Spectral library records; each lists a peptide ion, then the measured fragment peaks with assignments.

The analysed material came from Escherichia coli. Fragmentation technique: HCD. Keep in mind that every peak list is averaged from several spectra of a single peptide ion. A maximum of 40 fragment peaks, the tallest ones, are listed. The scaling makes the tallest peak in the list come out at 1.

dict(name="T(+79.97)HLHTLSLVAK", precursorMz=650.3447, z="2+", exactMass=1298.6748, data=[(110.072, 0.27, "immonium H"), (120.081, 0.19), (129.102, 0.45, "y1-H2O"), (130.086, 0.25, "y1-NH3"), (136.062, 0.27), (136.076, 0.08), (147.113, 0.47, "y1"), (178.061, 0.07), (187.108, 0.07), (193.108, 0.12), (200.139, 0.12, "y2-H2O"), (215.103, 0.10), (218.150, 0.53, "y2"), (221.103, 0.29, "b2-H3PO4"), (290.161, 0.10), (317.218, 0.10, "y3"), (334.187, 0.76, "b3-H3PO4"), (386.708, 0.07, "b7-H3PO4++"), (434.245, 0.08), (443.251, 0.10, "b8-H3PO4++"), (471.246, 0.10, "b4-H3PO4"), (542.743, 0.14), (559.838, 0.07, "y10++"), (570.830, 0.07), (572.294, 0.08, "b5-H3PO4"), (579.835, 0.36), (592.351, 0.10), (600.256, 0.10), (601.356, 1.00, "prec-H3PO4++"), (630.418, 0.07, "y6"), (685.378, 0.07, "b6-H3PO4"), (731.466, 0.14, "y7"), (754.399, 0.11), (772.410, 0.15, "b7-H3PO4"), (867.483, 0.22), (868.526, 0.52, "y8"), (885.493, 0.20, "b8-H3PO4"), (981.608, 0.13, "y9"), (984.563, 0.19, "b9-H3PO4"), (1055.600, 0.08, "b10-H3PO4")])
Certainty: almost certain